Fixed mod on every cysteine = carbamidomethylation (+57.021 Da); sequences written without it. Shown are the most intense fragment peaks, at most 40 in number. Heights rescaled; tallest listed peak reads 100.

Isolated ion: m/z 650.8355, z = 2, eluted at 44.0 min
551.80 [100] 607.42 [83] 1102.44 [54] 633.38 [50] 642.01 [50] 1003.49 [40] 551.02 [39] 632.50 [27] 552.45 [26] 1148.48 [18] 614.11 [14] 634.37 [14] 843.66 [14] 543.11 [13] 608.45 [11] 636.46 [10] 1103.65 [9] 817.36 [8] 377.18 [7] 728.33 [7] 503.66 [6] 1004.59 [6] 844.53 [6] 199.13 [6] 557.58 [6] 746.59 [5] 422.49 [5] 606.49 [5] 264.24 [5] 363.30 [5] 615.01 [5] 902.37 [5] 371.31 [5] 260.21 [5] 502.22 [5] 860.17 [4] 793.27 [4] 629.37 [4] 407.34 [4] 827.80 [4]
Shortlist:
* VVVCDNGTGFVK(+6.02) - 99%
Modifications: a heavy SILAC label on K12; Molecular formula: C50[13C]6H91N15O18S; Monoisotopic mass: 1299.6589 Da; Intensity explained: 49%; Bonds covered: 7 of 11; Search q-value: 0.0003; Precursor neutral mass: 1299.656 Da
Interpreted peaks:
mz,ion
614.11,y6
728.33,y7
843.66,y8
422.49,y8 2+
1003.49,y9
502.22,y9 2+
1102.44,y10
551.80,y10 2+
199.13,b2
902.37,b9
1148.48,b11
817.36,a8
642.01,precursor-H2O 2+
615.01,y6 isotope
844.53,y8 isotope
1004.59,y9 isotope

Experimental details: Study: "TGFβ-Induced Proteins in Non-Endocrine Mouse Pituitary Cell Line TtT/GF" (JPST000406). Sample source (organism): Mus musculus. The sample: strain: TtT/GF; material: cultured cells; silac mix: vehicle (light) and TGFβ (heavy); fraction: fraction 12. The proteins were cleaved with trypsin. The measurements were made on LTQ Orbitrap. Fragment masses are of low resolution, good to about 0.5 m/z.